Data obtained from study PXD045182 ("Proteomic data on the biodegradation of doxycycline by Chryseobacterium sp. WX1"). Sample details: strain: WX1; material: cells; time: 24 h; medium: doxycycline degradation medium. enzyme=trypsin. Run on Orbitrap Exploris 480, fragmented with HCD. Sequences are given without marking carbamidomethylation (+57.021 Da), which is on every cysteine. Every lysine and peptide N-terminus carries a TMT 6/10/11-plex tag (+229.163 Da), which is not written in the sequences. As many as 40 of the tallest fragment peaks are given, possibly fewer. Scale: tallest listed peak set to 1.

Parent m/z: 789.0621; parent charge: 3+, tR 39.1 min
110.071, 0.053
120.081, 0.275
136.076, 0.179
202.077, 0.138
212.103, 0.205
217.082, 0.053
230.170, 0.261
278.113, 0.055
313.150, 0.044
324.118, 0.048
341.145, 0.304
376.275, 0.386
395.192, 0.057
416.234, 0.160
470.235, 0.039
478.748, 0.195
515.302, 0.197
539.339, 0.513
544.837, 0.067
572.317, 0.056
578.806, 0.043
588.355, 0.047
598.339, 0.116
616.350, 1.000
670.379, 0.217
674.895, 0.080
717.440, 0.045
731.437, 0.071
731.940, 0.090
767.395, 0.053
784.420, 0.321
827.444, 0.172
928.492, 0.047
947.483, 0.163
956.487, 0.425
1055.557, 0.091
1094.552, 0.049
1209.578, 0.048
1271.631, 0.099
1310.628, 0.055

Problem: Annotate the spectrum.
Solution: {"376.275": "y1 +K", "539.339": "y2 +Y", "670.379": "y3 +M", "784.420": "y4 +N", "947.483": "y5 +Y", "1094.552": "y6 +F", "1209.578": "y7 +D", "1310.628": "y8 +T", "416.234": "b2 +AD", "515.302": "b3 +V", "616.350": "b4 +T", "827.444": "b6 +PN", "956.487": "b7 +E", "1055.557": "b8 +V", "1271.631": "b10 +TD", "767.395": "y4-NH3", "598.339": "b4-H2O", "588.355": "a4", "928.492": "a7", "212.103": "internal-PN", "217.082": "internal-TD", "278.113": "internal-YN", "313.150": "internal-TPN", "341.145": "internal-PNE", "120.081": "imm. F", "136.076": "imm. Y", "230.170": "tag ion"}

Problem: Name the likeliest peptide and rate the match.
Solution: ADVTPNEVTDFYNMYK
Confidence in the match: high, 99%

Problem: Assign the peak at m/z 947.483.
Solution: The peak at m/z 947.483 is assigned to y5, which represents the last 5 residues (YNMYK), charge 1+.